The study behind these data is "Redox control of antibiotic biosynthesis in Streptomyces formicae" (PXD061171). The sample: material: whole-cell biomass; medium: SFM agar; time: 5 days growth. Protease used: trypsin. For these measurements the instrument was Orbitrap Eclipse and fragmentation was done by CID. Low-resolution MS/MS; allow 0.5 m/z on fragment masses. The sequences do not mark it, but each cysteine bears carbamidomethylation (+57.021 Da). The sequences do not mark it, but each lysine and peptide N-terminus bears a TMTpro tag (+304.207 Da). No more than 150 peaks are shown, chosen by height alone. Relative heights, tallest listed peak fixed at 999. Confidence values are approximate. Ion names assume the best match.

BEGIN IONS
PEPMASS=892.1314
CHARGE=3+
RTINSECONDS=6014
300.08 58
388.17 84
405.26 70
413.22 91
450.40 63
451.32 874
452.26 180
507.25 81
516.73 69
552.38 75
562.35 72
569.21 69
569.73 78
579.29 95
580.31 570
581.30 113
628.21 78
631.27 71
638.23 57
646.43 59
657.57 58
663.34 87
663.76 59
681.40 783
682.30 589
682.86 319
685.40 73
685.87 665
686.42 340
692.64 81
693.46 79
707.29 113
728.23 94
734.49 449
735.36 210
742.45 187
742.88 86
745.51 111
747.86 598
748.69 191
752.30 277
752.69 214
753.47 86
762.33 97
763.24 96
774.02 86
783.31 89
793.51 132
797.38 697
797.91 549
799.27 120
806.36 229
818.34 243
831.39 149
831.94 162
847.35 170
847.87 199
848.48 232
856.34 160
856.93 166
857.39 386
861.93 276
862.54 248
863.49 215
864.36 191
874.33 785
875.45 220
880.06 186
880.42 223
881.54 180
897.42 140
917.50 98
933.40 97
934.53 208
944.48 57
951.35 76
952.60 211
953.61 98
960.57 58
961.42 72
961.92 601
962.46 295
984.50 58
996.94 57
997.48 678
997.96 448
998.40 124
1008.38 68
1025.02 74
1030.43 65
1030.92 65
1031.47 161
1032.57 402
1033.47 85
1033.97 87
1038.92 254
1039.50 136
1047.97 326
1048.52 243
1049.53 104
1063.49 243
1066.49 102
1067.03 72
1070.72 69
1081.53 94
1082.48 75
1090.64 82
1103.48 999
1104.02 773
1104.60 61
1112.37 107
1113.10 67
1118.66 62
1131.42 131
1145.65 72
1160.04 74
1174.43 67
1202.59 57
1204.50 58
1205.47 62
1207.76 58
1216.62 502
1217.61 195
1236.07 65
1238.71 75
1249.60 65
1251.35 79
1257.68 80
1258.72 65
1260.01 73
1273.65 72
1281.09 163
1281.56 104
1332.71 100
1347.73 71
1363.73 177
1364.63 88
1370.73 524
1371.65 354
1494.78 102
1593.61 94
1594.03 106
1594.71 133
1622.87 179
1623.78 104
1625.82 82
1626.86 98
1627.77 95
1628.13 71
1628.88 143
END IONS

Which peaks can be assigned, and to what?
451.32 is y1; 452.26 is y1 iso1; 562.35 is y2-H2O; 580.31 is y2; 581.30 is y2 iso1; 646.43 is b3; 663.34 is y3-H2O; 681.40 is y3; 747.86 is b11++; 752.30 is y4; 797.38 is b12++; 818.34 is b5; 861.93 is b13++; 897.42 is b14++; 933.40 is b6; 934.53 is y6-H2O; 952.60 is y6; 953.61 is y6 iso1; 961.92 is b15++; 997.48 is b16++; 1032.57 is b7; 1033.47 is b7 iso1; 1047.97 is b17++; 1063.49 is y7-H2O; 1081.53 is y7; 1082.48 is y7 iso1; 1103.48 is b8 or b18-H2O++; 1216.62 is b9; 1217.61 is b9 iso1; 1363.73 is b10; 1364.63 is b10 iso1; 1494.78 is b11; 1625.82 is y12-NH3; 1626.86 is y12-NH3 iso1

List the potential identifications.
1. VLEDGDVAIM[+15.9949]MVEAEATEK, highly likely

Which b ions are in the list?
b3, b5, b6, b7, b9, b10, b11, b12, b13, b14, b15, b16 and b17.

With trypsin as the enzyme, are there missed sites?
There are none.

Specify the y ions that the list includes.
y1, y2, y3, y4, y6 and y7.

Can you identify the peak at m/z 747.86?
That peak, m/z 747.86, is b11++: the first 11 residues (VLEDGDVAIMM), charge 2+.